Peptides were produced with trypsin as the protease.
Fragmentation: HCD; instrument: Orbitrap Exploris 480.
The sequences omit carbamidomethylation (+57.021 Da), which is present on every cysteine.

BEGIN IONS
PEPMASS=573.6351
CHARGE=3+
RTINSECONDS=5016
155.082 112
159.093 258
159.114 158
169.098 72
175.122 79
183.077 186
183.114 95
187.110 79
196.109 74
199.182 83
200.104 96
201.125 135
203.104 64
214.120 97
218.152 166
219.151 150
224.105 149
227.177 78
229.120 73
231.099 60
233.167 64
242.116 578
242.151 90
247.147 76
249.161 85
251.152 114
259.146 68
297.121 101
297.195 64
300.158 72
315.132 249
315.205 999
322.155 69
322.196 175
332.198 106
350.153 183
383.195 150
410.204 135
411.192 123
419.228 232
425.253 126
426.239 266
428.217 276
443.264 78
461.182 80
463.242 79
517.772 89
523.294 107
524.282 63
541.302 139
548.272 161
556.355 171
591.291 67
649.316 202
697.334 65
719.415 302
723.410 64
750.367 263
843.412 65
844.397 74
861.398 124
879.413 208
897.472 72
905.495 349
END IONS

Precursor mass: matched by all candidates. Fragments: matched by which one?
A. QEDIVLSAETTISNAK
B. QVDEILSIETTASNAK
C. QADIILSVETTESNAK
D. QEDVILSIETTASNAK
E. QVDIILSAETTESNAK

C, which is QADIILSVETTESNAK. Matching the b and y ions to the spectrum gives 3 for A, 3 for B, 11 for C, 3 for D and 7 for E.

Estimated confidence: 0.99
Fragment assignments: 183.077: b2-NH3; 200.104: b2; 201.125: y2-NH3; 218.152: y2; 297.121: b3-H2O; 300.158: int. ADI; 315.132: b3; 332.198: y3; 410.204: b4-H2O; 411.192: b4-NH3; 419.228: y4; 428.217: b4; 523.294: b5-H2O; 541.302: b5; 548.272: y5; 649.316: y6; 723.410: b7-H2O; 750.367: y7; 861.398: y8-H2O; 879.413: y8